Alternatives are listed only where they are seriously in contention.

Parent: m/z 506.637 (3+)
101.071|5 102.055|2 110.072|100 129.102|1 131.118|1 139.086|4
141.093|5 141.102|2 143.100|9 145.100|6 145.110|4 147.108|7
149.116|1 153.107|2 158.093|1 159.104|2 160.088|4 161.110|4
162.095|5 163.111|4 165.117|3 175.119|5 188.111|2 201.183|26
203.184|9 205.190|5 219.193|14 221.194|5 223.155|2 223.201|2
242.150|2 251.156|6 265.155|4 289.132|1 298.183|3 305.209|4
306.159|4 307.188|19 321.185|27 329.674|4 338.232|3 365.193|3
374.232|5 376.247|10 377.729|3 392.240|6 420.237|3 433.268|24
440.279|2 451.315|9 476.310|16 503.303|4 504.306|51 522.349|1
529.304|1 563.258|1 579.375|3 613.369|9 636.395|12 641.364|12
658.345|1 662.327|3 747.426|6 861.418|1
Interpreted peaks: 451.315 [y1]; 522.349 [y2]; 579.375 [y3]; 636.395 [y4]; 376.247 [b1]; 433.268 [b2]; 504.306 [b3]; 641.364 [b4]; 321.185 [b4++]; 377.729 [b5++]; 747.426 [y5-NH3]; 476.310 [a3]; 613.369 [a4]; 242.150 [internal LQ]; 101.071 [immonium Q]; 110.072 [immonium H]; 305.209 [tag ion]
Putative IDs:
1) (itraq8)-AGAHLQGGAK(itraq8) - very high
Molecular formula: C52[13C]14H112N20[15N]2O18
Share of listed intensity explained: 58%
Organism: Homo sapiens
Neutral mass: 1516.889 Da
Further peaks fit a co-eluting peptide: (itraq8)-SHEAQVQEMR (3+), giving 175.119 [y1]; 306.159 [y2]; 529.304 [b2]; 563.258 [y4]; 658.345 [b3]; 662.327 [y5]; 861.418 [y7]

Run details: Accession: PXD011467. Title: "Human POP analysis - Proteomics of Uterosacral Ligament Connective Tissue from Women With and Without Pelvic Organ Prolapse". Source organism: Homo sapiens. Sample details: material: uterosacral ligament connective tissue. The peptides result from digestion with trypsin. Mass spectrometer used: Q Exactive.